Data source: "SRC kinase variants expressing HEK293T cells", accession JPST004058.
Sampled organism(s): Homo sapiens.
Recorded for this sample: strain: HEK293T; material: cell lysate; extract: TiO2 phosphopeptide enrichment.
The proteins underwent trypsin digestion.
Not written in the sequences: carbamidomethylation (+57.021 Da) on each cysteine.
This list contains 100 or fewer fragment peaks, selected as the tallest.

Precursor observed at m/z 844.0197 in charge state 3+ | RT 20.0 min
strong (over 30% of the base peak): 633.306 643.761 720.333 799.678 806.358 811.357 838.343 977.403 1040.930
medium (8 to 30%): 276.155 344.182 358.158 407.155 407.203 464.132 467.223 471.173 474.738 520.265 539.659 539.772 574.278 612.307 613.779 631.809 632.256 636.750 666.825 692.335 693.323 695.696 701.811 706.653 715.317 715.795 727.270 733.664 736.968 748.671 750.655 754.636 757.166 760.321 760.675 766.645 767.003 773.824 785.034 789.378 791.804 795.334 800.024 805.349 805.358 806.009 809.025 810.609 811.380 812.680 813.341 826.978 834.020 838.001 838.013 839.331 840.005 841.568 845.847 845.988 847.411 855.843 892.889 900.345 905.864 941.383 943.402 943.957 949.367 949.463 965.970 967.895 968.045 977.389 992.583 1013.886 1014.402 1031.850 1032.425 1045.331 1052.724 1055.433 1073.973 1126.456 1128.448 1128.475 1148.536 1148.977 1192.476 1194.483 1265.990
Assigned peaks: y_2+ +EK at 276.155; y_5+ +EVE at 633.306; y_7+ +DV at 847.411; y_8+ +S[Phospho] at 1014.402; y_11++ +NAS at 643.761; y_12++ +S[Phospho] at 727.270; y_15++ +TKQ at 905.864; y_16++ +A at 941.383; y_18++ +QA at 1040.930; b_7+ at 720.333; b_9+ +TK at 949.463; b_13++ at 715.317; b_17++ at 949.367; b_18++ +E at 1013.886; b_21++ +VEE at 1192.476; y_14-H3PO4++ at 806.358; y_17-H2O++ at 967.895; y_18-NH3++ at 1032.425; b_6-NH3+ at 632.256; a_7+ at 692.335; precursor-H3PO4+++ at 811.357; precursor-H2O+++ at 838.013; precursor-NH3+++ at 838.343
Best match: FSSQQAATKQS[Phospho]NASS[Phospho]DVEVEEK (45%); FSSQQAATKQSNAS[Phospho]S[Phospho]DVEVEEK (30%); FSSQQAATKQS[Phospho]NAS[Phospho]SDVEVEEK (20%)
Too few site-determining ions to place the modification firmly.
Protein: PC4 and SFRS1-interacting protein (PSIP1, O75475)
Location: 92-113
Taxon: Homo sapiens
Precursor neutral mass: 2529.037 Da